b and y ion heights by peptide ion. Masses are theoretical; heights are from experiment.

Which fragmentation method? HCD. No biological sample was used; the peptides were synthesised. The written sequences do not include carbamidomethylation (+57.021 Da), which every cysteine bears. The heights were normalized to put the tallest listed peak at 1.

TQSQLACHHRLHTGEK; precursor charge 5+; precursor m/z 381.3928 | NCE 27
<peaks>
977.528 [0.01] [y8]
840.469 [0.01] [y7]
684.367 [0.03] [y6]
673.331 [0.16] [y11²⁺]
637.812 [0.16] [y10²⁺]
610.291 [0.01] [b10²⁺]
586.281 [0.03] [b15³⁺]
571.283 [0.03] [y5]
558.288 [0.25] [b5]
557.797 [0.34] [y9²⁺]
524.260 [0.47] [b13³⁺]
489.267 [0.42] [y8²⁺]
486.918 [0.32] [y12³⁺]
449.223 [1.00] [y11³⁺]
445.204 [0.16] [b4]
434.225 [0.11] [y4]
425.544 [0.39] [y10³⁺]
420.738 [0.09] [y7²⁺]
372.200 [0.16] [y9³⁺]
333.177 [0.11] [y3]
326.514 [0.04] [y8³⁺]
317.146 [0.11] [b3]
286.145 [0.05] [y5²⁺]
276.155 [0.01] [y2]
230.114 [0.50] [b2]
217.616 [0.03] [y4²⁺]
147.113 [0.19] [y1]
</peaks>

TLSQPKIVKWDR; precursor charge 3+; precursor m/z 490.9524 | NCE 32
<peaks>
1041.620 [0.48] [y8]
944.568 [0.09] [y7]
816.473 [0.38] [y6]
703.389 [0.34] [y5]
685.401 [0.11] [y11²⁺]
628.859 [0.67] [y10²⁺]
604.320 [0.26] [y4]
585.343 [0.02] [y9²⁺]
521.314 [1.00] [y8²⁺]
476.225 [0.23] [y3]
472.787 [0.10] [y7²⁺]
408.740 [0.04] [y6²⁺]
352.198 [0.04] [y5²⁺]
328.192 [0.04] [b6²⁺]
302.171 [0.02] [b3]
290.146 [0.03] [y2]
215.139 [0.25] [b2]
175.119 [0.43] [y1]
</peaks>

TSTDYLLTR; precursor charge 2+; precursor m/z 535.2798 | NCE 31
<peaks>
968.505 [0.23] [y8]
881.473 [1.00] [y7]
794.393 [0.01] [b7]
780.425 [0.65] [y6]
681.309 [0.01] [b6]
665.398 [0.74] [y5]
568.225 [0.01] [b5]
502.335 [0.52] [y4]
441.240 [0.02] [y7²⁺]
405.162 [0.06] [b4]
389.251 [0.42] [y3]
333.203 [0.02] [y5²⁺]
290.135 [0.01] [b3]
276.167 [0.17] [y2]
189.087 [0.46] [b2]
175.119 [0.12] [y1]
</peaks>

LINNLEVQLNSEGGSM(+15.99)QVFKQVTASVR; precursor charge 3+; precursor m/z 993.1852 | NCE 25
<peaks>
1376.190 [0.26] [y25²⁺]
1319.169 [0.16] [y24²⁺]
1262.147 [0.17] [y23²⁺]
1205.605 [1.00] [y22²⁺]
1141.084 [0.83] [y21²⁺]
1109.562 [0.13] [b20²⁺]
1091.550 [0.93] [y20²⁺]
1037.599 [0.07] [b9]
1027.520 [0.59] [y19²⁺]
970.978 [0.71] [y18²⁺]
924.515 [0.09] [b8]
913.957 [0.26] [y17²⁺]
870.441 [0.15] [y16²⁺]
805.920 [0.21] [y15²⁺]
796.456 [0.16] [b7]
760.431 [0.06] [y7]
705.382 [0.03] [y12²⁺]
697.388 [0.20] [b6]
632.373 [0.07] [y6]
568.345 [0.39] [b5]
533.304 [0.09] [y5]
518.301 [0.04] [y9²⁺]
455.261 [0.32] [b4]
432.257 [0.03] [y4]
361.219 [0.05] [y3]
341.218 [0.19] [b3]
274.187 [0.04] [y2]
227.175 [0.24] [b2]
175.119 [0.10] [y1]
</peaks>

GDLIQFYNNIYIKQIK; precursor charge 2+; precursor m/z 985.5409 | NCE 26
<peaks>
1571.858 [0.16] [y12]
1443.799 [0.39] [y11]
1296.731 [0.53] [y10]
1133.668 [0.40] [y9]
899.517 [0.18] [y14²⁺]
842.975 [0.30] [y13²⁺]
792.498 [0.16] [y6]
786.433 [0.42] [y12²⁺]
516.350 [0.40] [y4]
399.224 [0.37] [b4]
286.140 [1.00] [b3]
147.113 [0.15] [y1]
</peaks>